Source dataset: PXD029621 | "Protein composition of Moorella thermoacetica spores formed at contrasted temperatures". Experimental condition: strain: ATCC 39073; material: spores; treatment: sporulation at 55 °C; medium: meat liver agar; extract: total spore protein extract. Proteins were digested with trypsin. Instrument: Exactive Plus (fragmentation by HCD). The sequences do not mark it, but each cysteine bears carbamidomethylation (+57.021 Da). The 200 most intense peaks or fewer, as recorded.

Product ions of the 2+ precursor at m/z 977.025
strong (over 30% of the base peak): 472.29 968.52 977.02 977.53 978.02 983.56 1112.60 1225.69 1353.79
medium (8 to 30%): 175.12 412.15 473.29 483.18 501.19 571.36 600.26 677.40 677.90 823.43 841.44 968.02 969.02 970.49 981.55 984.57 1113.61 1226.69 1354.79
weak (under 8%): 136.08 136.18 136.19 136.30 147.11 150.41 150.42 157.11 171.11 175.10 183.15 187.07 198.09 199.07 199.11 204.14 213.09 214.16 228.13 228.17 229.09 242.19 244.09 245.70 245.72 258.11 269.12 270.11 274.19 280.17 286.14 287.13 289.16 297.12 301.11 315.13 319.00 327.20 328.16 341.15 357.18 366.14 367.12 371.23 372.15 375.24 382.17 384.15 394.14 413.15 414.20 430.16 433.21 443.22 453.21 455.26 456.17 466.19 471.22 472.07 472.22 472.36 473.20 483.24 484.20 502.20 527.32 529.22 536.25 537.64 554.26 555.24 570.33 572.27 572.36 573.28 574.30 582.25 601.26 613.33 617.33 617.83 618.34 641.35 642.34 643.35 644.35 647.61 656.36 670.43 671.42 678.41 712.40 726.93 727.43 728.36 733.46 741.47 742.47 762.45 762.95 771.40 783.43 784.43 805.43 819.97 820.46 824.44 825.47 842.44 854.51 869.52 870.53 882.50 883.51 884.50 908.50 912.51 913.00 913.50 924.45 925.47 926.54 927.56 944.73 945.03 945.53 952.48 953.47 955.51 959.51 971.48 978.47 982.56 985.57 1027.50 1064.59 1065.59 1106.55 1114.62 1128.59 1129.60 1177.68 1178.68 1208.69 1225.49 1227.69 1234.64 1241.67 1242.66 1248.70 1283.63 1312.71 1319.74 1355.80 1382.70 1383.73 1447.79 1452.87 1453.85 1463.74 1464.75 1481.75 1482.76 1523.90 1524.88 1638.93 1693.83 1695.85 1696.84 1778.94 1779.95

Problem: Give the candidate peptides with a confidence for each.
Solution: EGGADAVKLEGGQAVVPTVR
How sure: 0.99

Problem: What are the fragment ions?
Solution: y1-H2O (157.11); int(AV) (171.11); y1 (175.12); b2 (187.07); int(PT) (199.11); int(VK) (228.17); int(KL) (242.19); b3 (244.09); int(ADA) (258.11); y2 (274.19); int(DAV) (286.14); a4 (287.13); b4-H2O (297.12); int(GGAD) (301.11); b4 (315.13); int(ADAV) (357.18); int(KLE) (371.23); int(EGGQ) (372.15); y3 (375.24); b5-H2O (412.15); b5-H2O+i (413.15); b5 (430.16); y4-NH3 (455.26); y4 (472.29); a6 (473.20); y4+i (473.29); b6-H2O (483.18); b6 (501.19); b6+i (502.20); y5 (571.36); a7 (572.27); y5+i (572.36); b7-H2O (582.25); b7 (600.26); b7+i (601.26); y6 (670.43); y6+i (671.42); y13²⁺ (677.40); y13²⁺+i (677.90); y14²⁺ (726.93); y14²⁺+i (727.43); b8 (728.36); y7 (741.47); y7+i (742.47); y15²⁺ (762.45); y15²⁺+i (762.95); y16²⁺ (819.97); y16²⁺+i (820.46); b9-H2O (823.43); b9-H2O+i (824.44); b9 (841.44); b9+i (842.44); y8 (869.52); y8+i (870.53); y19²⁺ (912.51); y9 (926.54); b10-H2O (952.48); p-H2O²⁺ (968.02); p-H2O²⁺+i (968.52); p-H2O²⁺+2i (969.02); b10 (970.49); p²⁺ (977.02); p²⁺+i (977.53); p²⁺+2i (978.02); y10 (983.56); y10+i (984.57); y10+2i (985.57); b11 (1027.50); y11 (1112.60); y11+i (1113.61); y11+2i (1114.62); y12 (1225.69); y12+i (1226.69); y12+2i (1227.69); b14 (1283.63); y13 (1353.79); y13+i (1354.79); y13+2i (1355.80); b15 (1382.70); y14 (1452.87); b16-H2O (1463.74); b16-NH3 (1464.75); b16 (1481.75); y15 (1523.90); y16 (1638.93); b19 (1778.94); b19+i (1779.95)

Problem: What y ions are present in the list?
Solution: y1, y2, y3, y4, y5, y6, y7, y8, y9, y10, y11, y12, y13, y14, y15, y16 and y19.